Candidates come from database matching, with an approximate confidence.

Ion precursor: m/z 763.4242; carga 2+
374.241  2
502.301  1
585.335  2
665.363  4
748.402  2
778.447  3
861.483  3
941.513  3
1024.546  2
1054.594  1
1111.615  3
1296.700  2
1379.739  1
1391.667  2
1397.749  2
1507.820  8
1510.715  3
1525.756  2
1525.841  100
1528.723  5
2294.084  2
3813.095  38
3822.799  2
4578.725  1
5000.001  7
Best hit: KTGQGLYIYQAGVK
Probability: 99%
Mods: none
Molecular formula: C70H112N18O20
Mass error: +2.5 ppm
Share of listed intensity explained: 65%
Order not shown by the fragments: G3-Q4, A11-V13
Fragment assignments:
374.241  2 <y4>
502.301  1 <y5>
585.335  2 <b6>
665.363  4 <y6>
748.402  2 <b7>
778.447  3 <y7>
861.483  3 <b8>
941.513  3 <y8>
1024.546  2 <b9>
1054.594  1 <y9>
1111.615  3 <y10>
1296.700  2 <y12>
1379.739  1 <b13>
1391.667  2 <n/a>
1397.749  2 <y13>
1507.820  8 <n/a>
1510.715  3 <n/a>
1525.756  2 <n/a>
1525.841  100 <precursor>
1528.723  5 <n/a>
2294.084  2 <n/a>
3813.095  38 <n/a>
3822.799  2 <n/a>
4578.725  1 <n/a>
5000.001  7 <n/a>

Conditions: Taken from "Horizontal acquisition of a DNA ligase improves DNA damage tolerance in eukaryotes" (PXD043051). Organism(s): Adineta vaga. Bdelloid rotifer Adineta vaga was exposed to X-ray radiation and its soluble proteome was compared with non-irradiated animals at several times after irradiation. The aim was to find proteins induced by ionizing radiation, such as a horizontally acquired DNA ligase. Proteins were digested with trypsin. Measured on timsTOF Pro.